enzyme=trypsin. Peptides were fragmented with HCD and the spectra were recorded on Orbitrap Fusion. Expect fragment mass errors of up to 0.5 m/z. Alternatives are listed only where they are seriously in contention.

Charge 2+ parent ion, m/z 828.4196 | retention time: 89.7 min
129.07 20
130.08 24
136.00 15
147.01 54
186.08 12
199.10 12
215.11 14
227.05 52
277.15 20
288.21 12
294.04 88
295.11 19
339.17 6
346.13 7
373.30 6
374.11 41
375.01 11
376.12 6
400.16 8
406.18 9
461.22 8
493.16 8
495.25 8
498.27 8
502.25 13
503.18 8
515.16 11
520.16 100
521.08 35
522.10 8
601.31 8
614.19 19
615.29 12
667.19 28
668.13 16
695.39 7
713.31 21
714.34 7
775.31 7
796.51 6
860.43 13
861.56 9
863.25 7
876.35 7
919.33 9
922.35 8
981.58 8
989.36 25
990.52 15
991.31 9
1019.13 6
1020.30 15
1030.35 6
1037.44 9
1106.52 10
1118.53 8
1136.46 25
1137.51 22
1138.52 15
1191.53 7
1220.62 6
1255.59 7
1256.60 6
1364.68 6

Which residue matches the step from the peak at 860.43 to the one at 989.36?
The gap amounts to 128.93; the matching residue is glutamate (E) at residue mass 129.04.

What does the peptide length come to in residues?
14 residues in total.

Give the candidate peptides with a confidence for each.
LTGKDVVFEFPEFQ [0.99]

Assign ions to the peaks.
[(129.07, "y1-H2O"), (147.01, "y1"), (215.11, "b2"), (294.04, "y2"), (400.16, "b4"), (495.25, "b9++"), (498.27, "b5-NH3"), (515.16, "b5"), (520.16, "y4"), (521.08, "y4 iso1"), (614.19, "b6"), (667.19, "y5"), (695.39, "b7-H2O"), (713.31, "b7"), (714.34, "b7 iso1"), (860.43, "b8"), (989.36, "b9"), (990.52, "b9 iso1"), (1118.53, "b10-H2O"), (1136.46, "b10"), (1137.51, "b10 iso1")]

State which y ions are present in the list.
y1, y2, y4 and y5.

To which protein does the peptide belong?
Small ribosomal subunit protein eS7 (rps7, P02362), residues 180 to 193 (not unique: other genes encoding it, 3).